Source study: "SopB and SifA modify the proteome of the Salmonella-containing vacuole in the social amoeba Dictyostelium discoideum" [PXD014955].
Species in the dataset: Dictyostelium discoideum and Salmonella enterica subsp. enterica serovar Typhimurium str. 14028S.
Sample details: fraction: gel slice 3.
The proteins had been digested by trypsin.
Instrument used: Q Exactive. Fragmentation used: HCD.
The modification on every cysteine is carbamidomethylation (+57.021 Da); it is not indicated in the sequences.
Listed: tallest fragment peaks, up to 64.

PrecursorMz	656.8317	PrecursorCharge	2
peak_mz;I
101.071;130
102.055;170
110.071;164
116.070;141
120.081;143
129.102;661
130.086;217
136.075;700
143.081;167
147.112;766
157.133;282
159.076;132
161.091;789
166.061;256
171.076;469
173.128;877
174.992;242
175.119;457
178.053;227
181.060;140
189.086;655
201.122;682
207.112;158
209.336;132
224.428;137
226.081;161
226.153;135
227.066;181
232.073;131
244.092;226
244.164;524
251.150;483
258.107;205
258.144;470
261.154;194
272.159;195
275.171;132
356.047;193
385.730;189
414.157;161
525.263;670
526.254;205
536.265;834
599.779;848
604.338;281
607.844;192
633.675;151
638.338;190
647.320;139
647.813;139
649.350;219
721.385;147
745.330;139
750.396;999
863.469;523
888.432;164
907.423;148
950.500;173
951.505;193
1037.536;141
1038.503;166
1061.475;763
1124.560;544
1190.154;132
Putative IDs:
1. TSSSSITISSTNK (99%)
Molecular formula: C52H93N15O24
Precursor error: -2.2 ppm
Matched intensity: 37%
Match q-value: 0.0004
Protein: Uncharacterized protein (gxcBB, Q86K95)
Position in protein: 757-769
Neutral mass: 1311.649 Da
Order not shown by the fragments: T1-S2, S9-T11
Peaks accounted for: y1-H2O (129.102), y1-NH3 (130.086), y1 (147.112), a2 (161.091), b2-H2O (171.076), b2 (189.086), b3-H2O (258.107), y2 (261.154), y5 (536.265), y6 (649.350), y7 (750.396), y8 (863.469), y9 (950.500), y9 iso1 (951.505), y10 (1037.536), y11 (1124.560)